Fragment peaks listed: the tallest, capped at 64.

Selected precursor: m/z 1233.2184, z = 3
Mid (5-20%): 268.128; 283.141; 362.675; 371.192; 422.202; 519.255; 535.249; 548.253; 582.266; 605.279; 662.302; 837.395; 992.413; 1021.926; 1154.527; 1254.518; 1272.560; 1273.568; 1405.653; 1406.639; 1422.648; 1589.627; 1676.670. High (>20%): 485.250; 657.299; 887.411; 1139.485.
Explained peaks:
y3	485.250
y5	657.299
y8	992.413
y9	1139.485
y10	1254.518
y25(2+)	1272.560
b3	283.141
b6	605.279
b7	662.302
b10	887.411
b13	1154.527
b16	1405.653
y4-H2O	582.266
internal-GPP[Oxidation]	268.128
internal-P[Oxidation]GPPG	422.202
internal-PP[Oxidation]GPPG	519.255
Assignment: GPQGHQGPAGPP[Oxidation]GPPGPP[Oxidation]GPPGVSGGGYDFGYDGDFYR (confidence 15%); GPQGHQGPAGPP[Oxidation]GPPGPPGPP[Oxidation]GVSGGGYDFGYDGDFYR (confidence 15%)
Same sequence; the site is what is uncertain.
Measured neutral mass: 3696.633 Da

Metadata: Sample: Homo sapiens. Sample details: material: skin, hip; extract: insoluble ECM fraction (CNBr digest). Protein cleavage by trypsin. Instrument | LTQ Orbitrap Velos.